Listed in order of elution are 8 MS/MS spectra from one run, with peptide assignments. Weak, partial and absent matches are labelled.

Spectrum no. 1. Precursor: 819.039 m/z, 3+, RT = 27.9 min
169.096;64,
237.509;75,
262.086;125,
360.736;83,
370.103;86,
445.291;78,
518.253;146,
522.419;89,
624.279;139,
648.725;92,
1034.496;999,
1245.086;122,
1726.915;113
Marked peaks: y5 = 624.279 | y9 = 1034.496 | b2 +TC(cam) = 262.086 | internal PA = 169.096
Best hit: TC(cam)KNPSGTC(cam)SSQIPALEGC(cam)YPK
Confidence: 60%
Runners-up: something else (40%)
Observed mass: 2454.095 Da

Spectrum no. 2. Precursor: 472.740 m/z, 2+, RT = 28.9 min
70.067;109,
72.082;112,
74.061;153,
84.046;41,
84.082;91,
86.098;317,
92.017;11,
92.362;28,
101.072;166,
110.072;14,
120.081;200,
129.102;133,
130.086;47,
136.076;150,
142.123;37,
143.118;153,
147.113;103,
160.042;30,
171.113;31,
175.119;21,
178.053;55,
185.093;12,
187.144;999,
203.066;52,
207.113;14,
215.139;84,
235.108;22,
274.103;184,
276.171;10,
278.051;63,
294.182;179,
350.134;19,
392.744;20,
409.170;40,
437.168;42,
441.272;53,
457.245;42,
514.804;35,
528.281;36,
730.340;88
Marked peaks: y1 +K = 147.113 | y2 +F = 294.182 | y3 +Y = 457.245 | y4 +A = 528.281 | y6 +SD = 730.340 | b2 +TL = 215.139 | y1-H2O = 129.102 | y1-NH3 = 130.086 | y2-H2O = 276.171 | a1 = 74.061 | a2 = 187.144 | internal SD = 203.066 | internal AY-CO = 207.113 | internal AY = 235.108 | internal SDA = 274.103 | internal DAY = 350.134 | internal SDAY = 437.168 | Imm-K-NH3 = 84.082 | Imm-L/I = 86.098 | Imm-F = 120.081 | Imm-Y = 136.076
Best hit: TLSDAYFK
Confidence: 99%
Observed mass: 943.465 Da | Order taken from the database: T1-L2, S3-D4

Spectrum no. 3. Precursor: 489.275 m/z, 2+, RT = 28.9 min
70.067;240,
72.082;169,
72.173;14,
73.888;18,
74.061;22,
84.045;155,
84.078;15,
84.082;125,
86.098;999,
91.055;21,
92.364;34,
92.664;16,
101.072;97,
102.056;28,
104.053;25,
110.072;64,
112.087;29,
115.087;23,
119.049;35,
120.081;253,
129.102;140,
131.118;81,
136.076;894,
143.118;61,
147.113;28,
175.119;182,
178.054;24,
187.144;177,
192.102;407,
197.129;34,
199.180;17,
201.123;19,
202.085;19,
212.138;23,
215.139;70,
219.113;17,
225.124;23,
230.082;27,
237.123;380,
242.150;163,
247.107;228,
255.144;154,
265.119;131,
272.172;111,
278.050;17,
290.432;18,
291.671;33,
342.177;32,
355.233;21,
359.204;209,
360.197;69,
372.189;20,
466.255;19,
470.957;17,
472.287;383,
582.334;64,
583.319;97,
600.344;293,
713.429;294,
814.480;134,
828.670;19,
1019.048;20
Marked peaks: y1 +R = 175.119 | y2 +P = 272.172 | y3 +S = 359.204 | y4 +I = 472.287 | y5 +Q = 600.344 | y6 +L = 713.429 | y7 +T = 814.480 | b2 +YT = 265.119 | y2-NH3 = 255.144 | y3-NH3 = 342.177 | y5-H2O = 582.334 | y5-NH3 = 583.319 | y5-H2O++ = 291.671 | b2-H2O = 247.107 | b3-H2O = 360.197 | a2 = 237.123 | internal TL-CO = 187.144 | internal TL-H2O = 197.129 | internal IS = 201.123 | internal TL = 215.139 | internal LQ = 242.150 | internal LQI = 355.233 | Imm-P = 70.067 | Imm-T = 74.061 | Imm-Q-NH3 = 84.045 | Imm-L/I = 86.098 | Imm-Q = 101.072 | Imm-R-NH3 = 112.087 | Imm-Y = 136.076
Best hit: YTLQISPR
Confidence: 99%
Observed mass: 976.535 Da | Order taken from the database: none

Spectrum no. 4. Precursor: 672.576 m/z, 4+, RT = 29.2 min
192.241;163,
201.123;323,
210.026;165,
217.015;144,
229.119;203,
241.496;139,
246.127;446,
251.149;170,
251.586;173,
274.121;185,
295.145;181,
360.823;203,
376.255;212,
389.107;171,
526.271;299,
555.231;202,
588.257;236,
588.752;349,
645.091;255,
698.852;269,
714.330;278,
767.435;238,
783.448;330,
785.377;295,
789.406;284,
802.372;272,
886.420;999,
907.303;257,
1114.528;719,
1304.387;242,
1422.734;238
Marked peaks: y6 = 714.330 | y7 +A = 785.377 | y8 +T = 886.420 | y10 +EV = 1114.528 | b2 +TV = 201.123
Best hit: TVC(cam)LGEGAKEESNVVEVTAMNHQGK
Confidence: 60%
Runners-up: something else (40%)
Observed mass: 2686.275 Da

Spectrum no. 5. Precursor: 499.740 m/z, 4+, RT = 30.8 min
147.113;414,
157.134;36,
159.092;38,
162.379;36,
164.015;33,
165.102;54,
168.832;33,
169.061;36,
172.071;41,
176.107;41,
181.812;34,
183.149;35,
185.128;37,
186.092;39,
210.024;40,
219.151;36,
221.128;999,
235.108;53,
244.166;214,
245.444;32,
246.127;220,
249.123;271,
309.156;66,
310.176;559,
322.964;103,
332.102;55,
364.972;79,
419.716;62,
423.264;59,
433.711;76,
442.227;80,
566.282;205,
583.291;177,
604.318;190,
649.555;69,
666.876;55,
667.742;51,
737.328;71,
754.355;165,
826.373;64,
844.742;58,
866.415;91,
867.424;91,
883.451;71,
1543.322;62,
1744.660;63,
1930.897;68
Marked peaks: y1 +K = 147.113 | y2 +Y = 310.176 | y3 +I = 423.264 | y4 +C(cam) = 583.291 | y6 +GN = 754.355 | b2 +TF = 249.123 | y6-NH3 = 737.328 | a2 = 221.128 | internal GN = 172.071 | internal GNC(cam) = 332.102
Best hit: TFDGKRFDFQGNC(cam)IYK
Confidence: 90%
Observed mass: 1994.931 Da | Order taken from the database: T1-F2, D3-Q10, G11-N12

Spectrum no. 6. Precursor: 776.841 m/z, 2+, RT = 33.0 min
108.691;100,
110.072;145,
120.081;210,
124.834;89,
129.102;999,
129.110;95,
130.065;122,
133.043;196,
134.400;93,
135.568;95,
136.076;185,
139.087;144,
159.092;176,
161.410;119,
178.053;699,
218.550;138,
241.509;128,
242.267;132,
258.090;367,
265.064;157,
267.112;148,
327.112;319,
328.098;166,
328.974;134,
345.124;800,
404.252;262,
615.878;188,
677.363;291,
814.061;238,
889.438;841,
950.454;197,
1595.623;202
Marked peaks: y4 = 404.252 | y6 +SW = 677.363 | y8 +PD = 889.438 | b2 +C(cam)P = 258.090 | b3 +S = 345.124 | y1-H2O = 129.102 | b3-H2O = 327.112 | a1 = 133.043 | Imm-W = 159.092
Best hit: C(cam)PSMSTPDSWGVTK
Confidence: 90%
Observed mass: 1551.667 Da | Order taken from the database: C1-P2, M4-T6, P7-D8, S9-W10, G11-K14

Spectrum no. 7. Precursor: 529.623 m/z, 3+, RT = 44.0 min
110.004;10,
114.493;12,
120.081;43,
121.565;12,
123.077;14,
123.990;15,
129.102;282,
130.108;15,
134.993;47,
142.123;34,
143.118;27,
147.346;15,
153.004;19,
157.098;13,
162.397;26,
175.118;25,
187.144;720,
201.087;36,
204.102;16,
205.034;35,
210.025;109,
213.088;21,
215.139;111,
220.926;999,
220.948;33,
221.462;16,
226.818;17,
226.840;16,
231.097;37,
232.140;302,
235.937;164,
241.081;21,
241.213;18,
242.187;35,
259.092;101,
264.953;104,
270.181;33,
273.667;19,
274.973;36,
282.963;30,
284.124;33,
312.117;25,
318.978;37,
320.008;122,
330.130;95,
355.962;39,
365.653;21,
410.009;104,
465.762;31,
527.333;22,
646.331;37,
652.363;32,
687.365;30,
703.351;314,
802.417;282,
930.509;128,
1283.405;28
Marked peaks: y1 +R = 175.118 | y2 +G = 232.140 | y5 +WLD = 646.331 | y6 +G = 703.351 | y7 +V = 802.417 | y8 +K = 930.509 | y8++ = 465.762 | b2 +TI = 215.139 | a2 = 187.144 | internal EEA-H2O = 312.117 | internal EEA = 330.130
Best hit: TIEEALKVGWLDGR
Confidence: 99%
Observed mass: 1585.847 Da | Order taken from the database: T1-I2, E3-L6, W10-D12

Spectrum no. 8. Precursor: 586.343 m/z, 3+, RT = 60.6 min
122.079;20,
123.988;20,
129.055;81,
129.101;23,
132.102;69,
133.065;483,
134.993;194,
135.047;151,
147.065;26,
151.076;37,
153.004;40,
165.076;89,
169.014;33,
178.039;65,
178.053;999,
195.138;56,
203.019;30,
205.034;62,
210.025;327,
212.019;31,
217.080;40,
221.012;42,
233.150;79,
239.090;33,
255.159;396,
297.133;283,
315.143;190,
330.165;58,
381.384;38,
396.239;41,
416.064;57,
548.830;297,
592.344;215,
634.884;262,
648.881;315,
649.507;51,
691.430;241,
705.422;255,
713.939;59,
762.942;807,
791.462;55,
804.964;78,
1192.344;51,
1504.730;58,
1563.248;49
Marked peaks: y1 +L = 132.102 | y2 +T = 233.150 | b9++ = 548.830 | b10++ +S = 592.344 | b11++ +L = 648.881 | b12++ +L = 705.422 | b13++ +D = 762.942 | y3-H2O = 330.165
Best hit: RLELVTRIDSLLDTL
Confidence: 90%
Observed mass: 1756.007 Da | Order taken from the database: R1-D9

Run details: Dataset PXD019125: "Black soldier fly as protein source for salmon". The sample comes from Salmo salar. The study tested how diets with graded levels of black soldier fly larvae meal or paste, replacing part of the protein of a fishmeal and plant protein control diet, affect gut health, immune response and the skin mucus proteome of pre-smolt Atlantic salmon. Seven diets (two controls, three larvae meal levels, two larvae paste levels) were fed to triplicate tanks for seven weeks, and skin mucus from three fish per diet was analysed by label-free proteomics. Skin mucus soluble protein (20 µg in PBS, pH 8 with ammonium bicarbonate) digested with trypsin overnight; nanoLC (Ultimate 3000) coupled to Q Exactive LC-MS/MS; MaxQuant label-free (MaxLFQ) quantification against salmon proteome. The sample was digested using trypsin. Peptides were fragmented with HCD and the spectra were recorded on Q Exactive.